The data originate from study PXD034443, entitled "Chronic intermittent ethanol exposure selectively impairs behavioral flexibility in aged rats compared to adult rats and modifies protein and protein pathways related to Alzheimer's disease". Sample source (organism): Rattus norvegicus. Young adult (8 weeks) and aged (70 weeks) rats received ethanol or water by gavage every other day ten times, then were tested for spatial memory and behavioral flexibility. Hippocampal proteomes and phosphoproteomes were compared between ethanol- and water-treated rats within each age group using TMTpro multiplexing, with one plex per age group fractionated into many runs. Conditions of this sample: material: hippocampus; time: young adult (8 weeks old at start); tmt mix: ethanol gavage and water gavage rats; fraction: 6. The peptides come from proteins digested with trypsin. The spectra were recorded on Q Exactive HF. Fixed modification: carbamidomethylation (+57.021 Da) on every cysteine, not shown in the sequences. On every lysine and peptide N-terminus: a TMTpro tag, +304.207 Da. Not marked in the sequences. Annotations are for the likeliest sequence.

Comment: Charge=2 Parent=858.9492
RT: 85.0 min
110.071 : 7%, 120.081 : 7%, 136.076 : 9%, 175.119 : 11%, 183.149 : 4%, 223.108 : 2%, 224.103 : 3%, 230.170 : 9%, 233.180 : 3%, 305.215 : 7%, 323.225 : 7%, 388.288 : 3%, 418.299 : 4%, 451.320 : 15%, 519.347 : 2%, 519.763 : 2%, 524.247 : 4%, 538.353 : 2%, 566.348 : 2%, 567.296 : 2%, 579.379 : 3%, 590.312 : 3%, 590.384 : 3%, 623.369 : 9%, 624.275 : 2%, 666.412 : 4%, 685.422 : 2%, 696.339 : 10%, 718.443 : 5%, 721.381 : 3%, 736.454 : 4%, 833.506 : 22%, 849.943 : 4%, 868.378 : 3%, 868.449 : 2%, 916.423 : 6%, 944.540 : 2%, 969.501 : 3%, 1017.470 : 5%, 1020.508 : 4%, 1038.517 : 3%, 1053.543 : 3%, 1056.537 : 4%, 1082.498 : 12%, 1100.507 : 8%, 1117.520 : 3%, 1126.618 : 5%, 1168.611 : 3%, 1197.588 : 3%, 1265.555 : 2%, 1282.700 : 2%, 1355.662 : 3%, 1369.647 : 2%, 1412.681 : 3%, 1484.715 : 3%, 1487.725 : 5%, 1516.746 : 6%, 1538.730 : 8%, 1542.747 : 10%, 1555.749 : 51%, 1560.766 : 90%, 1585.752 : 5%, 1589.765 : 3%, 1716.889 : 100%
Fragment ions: 175.119: y1; 1053.543: y9; 1197.588: y11; 1355.662: y13; 721.381: b6; 868.449: b7; 969.501: b8; 1056.537: b9; 1282.700: b11; 1038.517: b9-H2O; 849.943: precursor-H2O^2; 1716.889: precursor; 120.081: imm(F); 305.215: intact tag
Candidate: GGTGSGFTSLLMER
Certainty: 90%
Alternatives: none found
PTMs: only the fixed ones | Molecular formula: C67[13C]7H122N18[15N]2O24S | Mass error: +0.1 ppm | Explained intensity: 29% | Bond coverage: 9 of 13 | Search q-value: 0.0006 | Observed mass: 1715.884 Da | Specificity: one end was not made by the enzyme | Stretches of unproven order: G2-T3, G4-S5, M12-E13